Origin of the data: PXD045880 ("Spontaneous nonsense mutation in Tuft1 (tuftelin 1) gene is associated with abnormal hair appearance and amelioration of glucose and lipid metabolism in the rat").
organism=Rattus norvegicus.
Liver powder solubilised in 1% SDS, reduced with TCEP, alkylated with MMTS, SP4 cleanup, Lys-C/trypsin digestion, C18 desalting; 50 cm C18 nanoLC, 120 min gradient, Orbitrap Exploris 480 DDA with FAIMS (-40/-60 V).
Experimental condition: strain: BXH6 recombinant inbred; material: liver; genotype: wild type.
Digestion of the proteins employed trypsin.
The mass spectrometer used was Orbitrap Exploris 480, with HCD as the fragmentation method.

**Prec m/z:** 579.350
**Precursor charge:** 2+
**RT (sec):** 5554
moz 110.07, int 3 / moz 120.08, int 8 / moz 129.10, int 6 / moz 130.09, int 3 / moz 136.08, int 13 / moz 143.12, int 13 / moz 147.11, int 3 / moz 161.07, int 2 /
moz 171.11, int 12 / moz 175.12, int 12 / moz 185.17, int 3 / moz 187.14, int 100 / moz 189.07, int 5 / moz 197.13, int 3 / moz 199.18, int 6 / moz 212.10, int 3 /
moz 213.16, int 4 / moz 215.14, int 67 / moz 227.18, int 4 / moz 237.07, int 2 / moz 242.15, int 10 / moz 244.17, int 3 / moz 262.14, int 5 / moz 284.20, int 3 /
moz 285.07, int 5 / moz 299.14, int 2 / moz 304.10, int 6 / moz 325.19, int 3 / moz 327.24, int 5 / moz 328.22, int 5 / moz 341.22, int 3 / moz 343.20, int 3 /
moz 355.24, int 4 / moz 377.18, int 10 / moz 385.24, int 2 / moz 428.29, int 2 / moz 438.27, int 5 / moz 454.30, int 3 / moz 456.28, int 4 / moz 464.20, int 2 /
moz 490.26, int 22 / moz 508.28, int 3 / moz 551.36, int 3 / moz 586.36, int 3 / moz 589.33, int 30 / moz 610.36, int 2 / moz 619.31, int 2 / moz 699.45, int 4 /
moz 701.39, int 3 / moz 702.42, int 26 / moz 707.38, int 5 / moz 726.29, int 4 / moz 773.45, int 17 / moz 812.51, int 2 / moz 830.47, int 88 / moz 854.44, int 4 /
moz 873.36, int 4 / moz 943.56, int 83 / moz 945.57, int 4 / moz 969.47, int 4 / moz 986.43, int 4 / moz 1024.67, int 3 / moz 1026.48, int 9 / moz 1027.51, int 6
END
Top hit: TLLGALVLSDR
Confidence in the match: 99%
Alternative assignments: none found
Mods: none
Chemical formula: C51H92N14O16
Matched intensity: 79%
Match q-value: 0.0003
Protein match: Thymidine phosphorylase (Tymp, Q5FVR2)
Location: 447-457
Interpreted peaks:
143.12: internal-LG-CO
171.11: internal-LG
175.12: y1
185.17: internal-LV-CO
187.14: a2
197.13: b2-H2O
199.18: internal-LL-CO
213.16: internal-LV
215.14: b2
227.18: internal-LL
242.15: internal-LGA
284.20: internal-LLG
328.22: b3
341.22: internal-GALV
343.20: y6-NH3++
355.24: internal-LLGA
377.18: y3
385.24: b4
428.29: a5
438.27: b5-H2O
456.28: b5
490.26: y4
551.36: b6-H2O
589.33: y5
702.42: y6
773.45: y7
830.47: y8
943.56: y9